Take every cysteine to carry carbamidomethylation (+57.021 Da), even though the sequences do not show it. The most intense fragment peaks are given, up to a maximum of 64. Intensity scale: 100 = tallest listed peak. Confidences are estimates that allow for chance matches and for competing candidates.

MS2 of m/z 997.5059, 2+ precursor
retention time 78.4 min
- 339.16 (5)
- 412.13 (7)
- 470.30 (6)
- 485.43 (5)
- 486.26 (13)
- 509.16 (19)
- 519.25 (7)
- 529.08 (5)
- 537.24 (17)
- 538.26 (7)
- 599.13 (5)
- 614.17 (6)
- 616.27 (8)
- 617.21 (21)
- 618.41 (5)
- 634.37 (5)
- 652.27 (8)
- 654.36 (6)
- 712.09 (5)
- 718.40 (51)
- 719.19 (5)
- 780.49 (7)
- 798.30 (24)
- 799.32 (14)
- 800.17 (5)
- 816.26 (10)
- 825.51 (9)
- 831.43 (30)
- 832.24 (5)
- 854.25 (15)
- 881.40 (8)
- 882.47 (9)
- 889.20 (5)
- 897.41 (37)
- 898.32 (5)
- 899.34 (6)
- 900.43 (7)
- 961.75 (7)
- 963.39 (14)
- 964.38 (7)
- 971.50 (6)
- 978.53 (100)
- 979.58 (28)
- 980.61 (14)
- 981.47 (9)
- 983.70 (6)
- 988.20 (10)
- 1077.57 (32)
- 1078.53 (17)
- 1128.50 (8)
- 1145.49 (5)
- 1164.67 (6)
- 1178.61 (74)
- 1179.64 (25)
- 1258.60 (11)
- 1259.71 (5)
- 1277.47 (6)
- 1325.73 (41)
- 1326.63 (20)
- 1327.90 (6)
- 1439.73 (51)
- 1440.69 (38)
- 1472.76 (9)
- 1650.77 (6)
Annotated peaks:
- y3, 339.16
- y4, 486.26
- b6-H2O, 537.24
- y5, 617.21
- b7-NH3, 652.27
- y11-H2O 2+, 654.36
- y6, 718.40
- b8-H2O, 798.30
- b8, 816.26
- y14 2+, 825.51
- y7, 831.43
- y7 iso1, 832.24
- y15 2+, 854.25
- y16 2+, 897.41
- b9-H2O, 899.34
- b9-NH3, 900.43
- y8, 978.53
- y8 iso1, 979.58
- y9, 1077.57
- y9 iso1, 1078.53
- b11-H2O, 1145.49
- y10, 1178.61
- y10 iso1, 1179.64
- b12-H2O, 1258.60
- y11, 1325.73
- y11 iso1, 1326.63
- y12, 1439.73
- y12 iso1, 1440.69
Leading candidate: EASGPINFTVFLTMFGEK[+6.0201]
ID confidence: 99%
Close rivals: none
PTMs: a heavy SILAC label on K18
Molecular formula: C86[13C]6H138N20O27S
Calculated mass: 1992.9962 Da
Error: +0.5 ppm
Matched intensity: 73%
Bonds covered: 13 of 17
Measured neutral mass: 1992.997 Da
Residues whose order the peaks leave open: E1-A2, P5-I6, G16-K18

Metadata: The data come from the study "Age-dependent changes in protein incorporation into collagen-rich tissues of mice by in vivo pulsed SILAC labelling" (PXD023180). The biological material was derived from Mus musculus. Conditions of this sample: treatment: pulsed SILAC heavy lysine diet. Digestion was done with trypsin. The data were collected using CID fragmentation. Expect fragment mass errors of up to 0.5 m/z.